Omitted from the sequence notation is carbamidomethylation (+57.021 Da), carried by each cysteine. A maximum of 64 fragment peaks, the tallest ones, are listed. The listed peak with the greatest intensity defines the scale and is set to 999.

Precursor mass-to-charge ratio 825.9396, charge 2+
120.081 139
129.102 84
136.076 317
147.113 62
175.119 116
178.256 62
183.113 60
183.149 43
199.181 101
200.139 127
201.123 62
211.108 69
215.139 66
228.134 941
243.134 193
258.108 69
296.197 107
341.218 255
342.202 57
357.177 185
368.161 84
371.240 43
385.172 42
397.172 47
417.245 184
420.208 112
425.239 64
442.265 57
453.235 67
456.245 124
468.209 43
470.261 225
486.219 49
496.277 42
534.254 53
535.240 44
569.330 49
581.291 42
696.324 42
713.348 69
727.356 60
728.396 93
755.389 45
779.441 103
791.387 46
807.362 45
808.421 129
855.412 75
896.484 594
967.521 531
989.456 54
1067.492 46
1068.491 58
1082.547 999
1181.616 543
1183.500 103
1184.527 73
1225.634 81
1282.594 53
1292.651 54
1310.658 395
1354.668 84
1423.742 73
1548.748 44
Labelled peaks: 175.12 -> y1, 417.25 -> y3, 728.40 -> y6, 896.48 -> y8, 967.52 -> y9, 1082.55 -> y10, 1181.62 -> y11, 1310.66 -> y12, 1423.74 -> y13, 228.13 -> b2, 341.22 -> b3, 470.26 -> b4, 569.33 -> b5, 755.39 -> b7, 1292.65 -> y12-H2O, 211.11 -> b2-NH3, 453.24 -> b4-NH3, 808.42 -> b8-H2O, 200.14 -> a2, 442.27 -> a4, 215.14 -> internal IE-CO, 243.13 -> internal IE, 258.11 -> internal DAA, 342.20 -> internal IEV, 357.18 -> internal NIE, 425.24 -> internal PVDL, 456.25 -> internal NIEV
Candidate: LNIEVDAAPPVDLT[Formyl]R - 0.90
Explained intensity: 70%
Protein: Keratin, type I cuticular Ha2 (KRT32, Q14532)
Protein positions: 249-263
Taxon: Homo sapiens
Precursor neutral mass: 1649.865 Da

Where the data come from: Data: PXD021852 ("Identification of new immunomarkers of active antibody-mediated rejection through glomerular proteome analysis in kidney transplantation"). Derived from Homo sapiens. Sample conditions: material: laser-microdissected glomeruli from FFPE kidney allograft biopsy. Proteins were cut into peptides with trypsin. Instrument used: Orbitrap Fusion Lumos.